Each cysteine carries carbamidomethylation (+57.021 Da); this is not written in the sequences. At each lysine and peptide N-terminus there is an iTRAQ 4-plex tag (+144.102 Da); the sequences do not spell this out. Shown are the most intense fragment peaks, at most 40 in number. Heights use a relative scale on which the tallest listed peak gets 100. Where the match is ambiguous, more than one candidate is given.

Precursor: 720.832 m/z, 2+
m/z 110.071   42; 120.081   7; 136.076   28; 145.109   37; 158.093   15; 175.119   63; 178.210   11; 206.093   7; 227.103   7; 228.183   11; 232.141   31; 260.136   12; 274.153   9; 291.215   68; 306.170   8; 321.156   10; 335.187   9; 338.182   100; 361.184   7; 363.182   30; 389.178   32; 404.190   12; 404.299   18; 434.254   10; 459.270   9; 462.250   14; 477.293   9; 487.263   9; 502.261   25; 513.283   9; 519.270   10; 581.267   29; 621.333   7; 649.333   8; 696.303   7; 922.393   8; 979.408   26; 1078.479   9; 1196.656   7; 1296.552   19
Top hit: SMVGPEDAGN[+0.9840]YR
Assignment confidence: 0.98
Molecular formula: C57[13C]3H93N16[15N]O22S; Explained intensity: 55%; Bond coverage: 7 of 11; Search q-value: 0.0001; Protein's organism: Mus musculus
Ions assigned:
175.119,y1
338.182,y2
581.267,y5
922.393,y8
979.408,y9
1078.479,y10
232.141,b1
363.182,b2
462.250,b3
519.270,b4
158.093,y1-NH3
321.156,y2-NH3
335.187,a2
434.254,a3
227.103,internal-PE
136.076,imm(Y)
145.109,intact tag

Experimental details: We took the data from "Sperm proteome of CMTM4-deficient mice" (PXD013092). Biological source: Mus musculus. The sample: material: sperm; itraq mix: Cmtm4 knockout and wild type. The proteins were cleaved with trypsin. Measurements were performed with Q Exactive as the instrument.